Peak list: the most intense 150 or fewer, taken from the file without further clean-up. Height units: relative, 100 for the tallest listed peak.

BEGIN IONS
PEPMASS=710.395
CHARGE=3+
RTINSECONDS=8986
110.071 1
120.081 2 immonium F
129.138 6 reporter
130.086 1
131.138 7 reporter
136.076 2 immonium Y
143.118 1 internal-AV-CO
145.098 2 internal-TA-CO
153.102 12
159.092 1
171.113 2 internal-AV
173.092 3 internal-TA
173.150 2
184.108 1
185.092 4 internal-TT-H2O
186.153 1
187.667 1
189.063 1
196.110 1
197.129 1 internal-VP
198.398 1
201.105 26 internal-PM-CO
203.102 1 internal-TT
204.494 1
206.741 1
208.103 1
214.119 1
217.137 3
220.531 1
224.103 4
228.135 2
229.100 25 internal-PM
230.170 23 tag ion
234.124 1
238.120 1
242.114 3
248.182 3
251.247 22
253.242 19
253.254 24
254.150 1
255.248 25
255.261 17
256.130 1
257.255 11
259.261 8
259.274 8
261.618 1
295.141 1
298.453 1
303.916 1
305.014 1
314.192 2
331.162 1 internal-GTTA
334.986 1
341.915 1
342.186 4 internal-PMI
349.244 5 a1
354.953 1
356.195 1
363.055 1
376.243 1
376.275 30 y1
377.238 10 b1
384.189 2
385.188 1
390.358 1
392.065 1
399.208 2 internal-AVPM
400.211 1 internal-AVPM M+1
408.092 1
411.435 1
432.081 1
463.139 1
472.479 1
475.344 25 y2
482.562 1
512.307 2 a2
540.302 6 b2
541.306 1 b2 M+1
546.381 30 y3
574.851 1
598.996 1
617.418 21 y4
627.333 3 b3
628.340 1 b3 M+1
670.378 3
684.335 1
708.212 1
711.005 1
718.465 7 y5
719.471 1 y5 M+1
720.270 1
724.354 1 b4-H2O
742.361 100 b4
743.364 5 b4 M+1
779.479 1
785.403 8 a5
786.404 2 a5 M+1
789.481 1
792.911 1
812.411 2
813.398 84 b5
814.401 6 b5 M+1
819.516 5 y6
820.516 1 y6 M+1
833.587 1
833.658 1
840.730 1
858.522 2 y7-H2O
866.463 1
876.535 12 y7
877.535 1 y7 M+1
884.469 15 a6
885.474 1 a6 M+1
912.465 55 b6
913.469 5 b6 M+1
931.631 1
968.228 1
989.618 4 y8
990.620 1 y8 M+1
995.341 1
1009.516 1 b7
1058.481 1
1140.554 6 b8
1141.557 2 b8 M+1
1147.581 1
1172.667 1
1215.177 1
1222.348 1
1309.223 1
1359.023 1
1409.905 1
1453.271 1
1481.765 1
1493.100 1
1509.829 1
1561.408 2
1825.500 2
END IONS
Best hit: [TMT6plex]-FYSDAVPMIGTTAAVK[TMT6plex], probability 0.99
PTMs: a TMT 6/10/11-plex tag on the N-terminus and a TMT 6/10/11-plex tag on K16 | Formula: C92[13C]8H159N19[15N]2O27S | Cleavages seen: 15 of 15 | Protein match: Vitellogenin domain-containing protein (MGAL_10B068583, A0A8B6DJL7) | Residues: 248-263

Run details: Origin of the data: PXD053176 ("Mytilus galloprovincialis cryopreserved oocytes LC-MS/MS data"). The sample originates from Mytilus galloprovincialis. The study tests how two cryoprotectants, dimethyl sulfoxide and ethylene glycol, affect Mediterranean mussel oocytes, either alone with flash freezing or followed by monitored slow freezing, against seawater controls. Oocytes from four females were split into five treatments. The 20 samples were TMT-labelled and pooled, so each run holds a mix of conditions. Conditions of this sample: material: oocytes; multiplexed conditions: seawater control, DMSO 1.5 M, ethylene glycol 1.5 M, each cryoprotectant with flash freezing or monitored slow freezing; fraction: 7. Peptides were generated by digestion with trypsin. Instrument | LTQ Orbitrap Elite.